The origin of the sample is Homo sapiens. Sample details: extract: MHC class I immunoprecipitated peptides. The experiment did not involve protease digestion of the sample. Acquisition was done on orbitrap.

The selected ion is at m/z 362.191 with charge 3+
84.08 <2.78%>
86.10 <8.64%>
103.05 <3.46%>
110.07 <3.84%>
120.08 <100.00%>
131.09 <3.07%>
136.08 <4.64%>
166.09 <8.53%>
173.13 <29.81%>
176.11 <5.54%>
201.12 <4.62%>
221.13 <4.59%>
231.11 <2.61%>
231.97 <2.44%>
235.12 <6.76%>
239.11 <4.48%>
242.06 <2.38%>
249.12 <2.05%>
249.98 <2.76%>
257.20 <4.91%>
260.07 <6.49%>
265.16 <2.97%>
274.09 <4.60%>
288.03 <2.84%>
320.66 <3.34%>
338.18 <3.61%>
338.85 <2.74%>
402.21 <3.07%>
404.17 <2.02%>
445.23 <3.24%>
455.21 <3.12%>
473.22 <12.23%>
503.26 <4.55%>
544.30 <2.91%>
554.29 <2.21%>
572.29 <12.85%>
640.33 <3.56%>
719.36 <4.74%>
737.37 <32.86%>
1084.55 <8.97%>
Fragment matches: y1 +F at 166.09, y2 +V at 265.16, y3 +H at 402.21, y4 +T at 503.26, y5++ +H at 320.66, y6 +P at 737.37, b2 +FT at 249.12, y6-H2O at 719.36, b2-H2O at 231.11, a2 at 221.13, prec at 1084.55, int TV-CO at 173.13, int TV at 201.12, int PH at 235.12, int HT at 239.11, int THV at 338.18, int PHTH at 473.22, int PHTHV at 572.29, imm H at 110.07, imm F at 120.08
Top candidate: FTVPHTHVF
Estimated probability: 0.99
Alternatives: nothing close
PTMs: none; Chemical formula: C53H73N13O12; Calculated mass: 1083.5502 Da; Backbone bonds with an ion: 7 of 8; From protein: F-box DNA helicase 1 (FBH1, Q8NFZ0)